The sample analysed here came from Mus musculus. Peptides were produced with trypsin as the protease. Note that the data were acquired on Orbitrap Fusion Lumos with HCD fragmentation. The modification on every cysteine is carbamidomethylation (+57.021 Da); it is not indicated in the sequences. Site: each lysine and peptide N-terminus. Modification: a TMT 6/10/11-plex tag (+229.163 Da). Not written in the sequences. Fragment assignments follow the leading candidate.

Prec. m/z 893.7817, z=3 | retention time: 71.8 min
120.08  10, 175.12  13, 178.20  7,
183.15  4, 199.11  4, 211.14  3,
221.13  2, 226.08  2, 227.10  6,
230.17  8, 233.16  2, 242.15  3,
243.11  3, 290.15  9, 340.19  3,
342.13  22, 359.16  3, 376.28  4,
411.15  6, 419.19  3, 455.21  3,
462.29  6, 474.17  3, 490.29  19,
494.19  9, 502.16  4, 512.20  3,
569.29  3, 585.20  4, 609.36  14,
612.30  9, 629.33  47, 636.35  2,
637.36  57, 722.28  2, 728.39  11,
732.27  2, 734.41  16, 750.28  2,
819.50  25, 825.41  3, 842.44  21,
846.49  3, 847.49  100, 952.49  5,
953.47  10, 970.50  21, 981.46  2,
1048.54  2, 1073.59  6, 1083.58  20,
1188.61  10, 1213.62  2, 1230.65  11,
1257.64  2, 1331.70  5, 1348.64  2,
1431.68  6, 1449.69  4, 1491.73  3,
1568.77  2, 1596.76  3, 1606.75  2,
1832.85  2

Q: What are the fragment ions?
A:
b5	847.49
b3	637.36
y5	629.33
a5	819.50
int. PED	342.13
y8	970.50
y7	842.44
y9	1083.58
b2	490.29
b4	734.41
a3	609.36
y1	175.12
y10	1230.65
y6	728.39
y8-NH3	953.47
imm(F)	120.08
b8	1188.61
y2	290.15
y5-NH3	612.30
intact tag	230.17
int. PE	227.10
a2	462.29
b7	1073.59
b10-H2O	1431.68
y11	1331.70
y8-H2O	952.49
int. PE-CO	199.11
int. PI-CO	183.15
int. PEDC	502.16
b10	1449.69
int. IPED	455.21
y3	419.19
b11	1596.76
int. IPE	340.19
y12	1491.73
y7-NH3	825.41
int. QN	243.11
int. PI	211.14
int. IQ	242.15
a11	1568.77
y15	1832.85
b9	1348.64
y13	1606.75
y10-NH3	1213.62
int. PEDCTF	750.28

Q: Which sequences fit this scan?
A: PYFPIPEDCTFIQNVPLEDR (confident)

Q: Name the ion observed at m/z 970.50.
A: The signal at m/z 970.50 is annotated y8: the last 8 residues (QNVPLEDR), charge 1+.

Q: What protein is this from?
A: Heterogeneous nuclear ribonucleoprotein U (Hnrnpu, Q8VEK3), residues 441 to 460.